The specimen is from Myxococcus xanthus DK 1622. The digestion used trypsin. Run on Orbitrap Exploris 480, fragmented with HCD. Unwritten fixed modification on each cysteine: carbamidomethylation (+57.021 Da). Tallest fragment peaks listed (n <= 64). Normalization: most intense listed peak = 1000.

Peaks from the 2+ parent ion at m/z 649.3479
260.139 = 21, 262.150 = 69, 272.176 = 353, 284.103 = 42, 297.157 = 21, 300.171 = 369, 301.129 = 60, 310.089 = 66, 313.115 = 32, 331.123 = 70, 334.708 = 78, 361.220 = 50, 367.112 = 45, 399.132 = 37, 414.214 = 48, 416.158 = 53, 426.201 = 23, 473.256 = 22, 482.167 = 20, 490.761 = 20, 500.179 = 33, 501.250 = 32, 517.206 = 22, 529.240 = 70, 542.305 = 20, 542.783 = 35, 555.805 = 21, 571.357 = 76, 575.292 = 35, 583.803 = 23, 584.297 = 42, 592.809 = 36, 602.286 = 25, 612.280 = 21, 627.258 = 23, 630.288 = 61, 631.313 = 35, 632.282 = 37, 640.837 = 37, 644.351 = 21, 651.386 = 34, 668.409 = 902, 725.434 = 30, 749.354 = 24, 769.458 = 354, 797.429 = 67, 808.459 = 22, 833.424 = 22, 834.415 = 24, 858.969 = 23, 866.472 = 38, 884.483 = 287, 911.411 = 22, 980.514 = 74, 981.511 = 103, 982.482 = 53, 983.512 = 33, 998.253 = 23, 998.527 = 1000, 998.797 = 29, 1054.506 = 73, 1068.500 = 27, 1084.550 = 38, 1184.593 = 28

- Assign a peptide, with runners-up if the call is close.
  LWNDTPPLVSR
Probability correct: 99%
Also possible: n/a

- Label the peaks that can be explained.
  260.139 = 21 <?>, 262.150 = 69 <y2>, 272.176 = 353 <a2>, 284.103 = 42 <?>, 297.157 = 21 <?>, 300.171 = 369 <b2>, 301.129 = 60 <internal WN>, 310.089 = 66 <?>, 313.115 = 32 <internal NDT-H2O>, 331.123 = 70 <internal NDT>, 334.708 = 78 <y6++>, 361.220 = 50 <y3>, 367.112 = 45 <?>, 399.132 = 37 <?>, 414.214 = 48 <b3>, 416.158 = 53 <internal WND>, 426.201 = 23 <?>, 473.256 = 22 <?>, 482.167 = 20 <?>, 490.761 = 20 <y9-H2O++>, 500.179 = 33 <?>, 501.250 = 32 <?>, 517.206 = 22 <internal WNDT>, 529.240 = 70 <b4>, 542.305 = 20 <?>, 542.783 = 35 <?>, 555.805 = 21 <?>, 571.357 = 76 <y5>, 575.292 = 35 <?>, 583.803 = 23 <y10-H2O++>, 584.297 = 42 <y10-NH3++>, 592.809 = 36 <y10++>, 602.286 = 25 <?>, 612.280 = 21 <b5-H2O>, 627.258 = 23 <?>, 630.288 = 61 <b5>, 631.313 = 35 <?>, 632.282 = 37 <?>, 640.837 = 37 <precursor-NH3++>, 644.351 = 21 <?>, 651.386 = 34 <y6-NH3>, 668.409 = 902 <y6>, 725.434 = 30 <?>, 749.354 = 24 <?>, 769.458 = 354 <y7>, 797.429 = 67 <?>, 808.459 = 22 <?>, 833.424 = 22 <?>, 834.415 = 24 <?>, 858.969 = 23 <?>, 866.472 = 38 <y8-H2O>, 884.483 = 287 <y8>, 911.411 = 22 <?>, 980.514 = 74 <y9-H2O>, 981.511 = 103 <?>, 982.482 = 53 <?>, 983.512 = 33 <?>, 998.253 = 23 <?>, 998.527 = 1000 <y9>, 998.797 = 29 <?>, 1054.506 = 73 <?>, 1068.500 = 27 <?>, 1084.550 = 38 <?>, 1184.593 = 28 <?>

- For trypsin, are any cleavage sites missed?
  No missed cleavages.